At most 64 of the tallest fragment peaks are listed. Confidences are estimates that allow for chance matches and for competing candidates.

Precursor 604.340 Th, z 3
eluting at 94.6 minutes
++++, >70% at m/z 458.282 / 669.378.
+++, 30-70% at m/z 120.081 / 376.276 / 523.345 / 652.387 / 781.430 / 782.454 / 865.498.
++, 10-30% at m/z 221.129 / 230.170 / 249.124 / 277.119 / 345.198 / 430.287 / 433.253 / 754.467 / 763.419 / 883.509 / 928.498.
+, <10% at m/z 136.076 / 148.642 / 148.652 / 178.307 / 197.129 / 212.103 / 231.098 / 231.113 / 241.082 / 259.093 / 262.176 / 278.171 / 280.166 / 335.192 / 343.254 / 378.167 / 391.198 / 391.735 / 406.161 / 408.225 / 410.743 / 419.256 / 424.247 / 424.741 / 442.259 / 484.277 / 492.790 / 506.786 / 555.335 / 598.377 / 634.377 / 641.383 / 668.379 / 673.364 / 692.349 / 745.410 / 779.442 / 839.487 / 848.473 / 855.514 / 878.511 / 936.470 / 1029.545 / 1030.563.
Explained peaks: 120.081 = Imm-F, 212.103 = PN internal, 221.129 = TF-28 internal, 230.170 = cleaved tag, 231.098 = EE-28 internal, 231.113 = TF-18 internal, 241.082 = EE-18 internal, 249.124 = TF internal, 259.093 = EE internal, 262.176 = y2^2+, 277.119 = FE internal, 345.198 = b1, 376.276 = y1, 378.167 = TFE internal, 406.161 = FEE internal, 430.287 = a2, 458.282 = b2, 523.345 = y2, 555.335 = b3, 634.377 = y3-18, 641.383 = a4, 652.387 = y3, 669.378 = b4, 763.419 = y4-18, 781.430 = y4, 855.514 = a6, 865.498 = b6-18, 883.509 = b6, 928.498 = y5, 1029.545 = y6
What it could be: {"(tmt)-DIPNLTFEEFK(tmt)": "confident"}
Bond coverage: 10 of 10
Neutral mass: 1809.998 Da
Residues the ladder does not order: none
Further peaks fit a co-eluting peptide: (tmt)-IM(ox)SDPFVGSLTFVR, charge 3, m/z 605.33; its peaks: 692.349 = b4, 779.442 = y7, 878.511 = y8, 936.470 = b6

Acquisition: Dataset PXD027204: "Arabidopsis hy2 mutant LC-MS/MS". The sample was sourced from Arabidopsis thaliana. Sample conditions: strain: Col-4; material: seedlings; genotype: wild type; medium: half-strength Murashige and Skoog, 1% sucrose, agar; fraction: 5. Digested with trypsin. Spectra were recorded on Orbitrap Fusion Lumos using HCD fragmentation.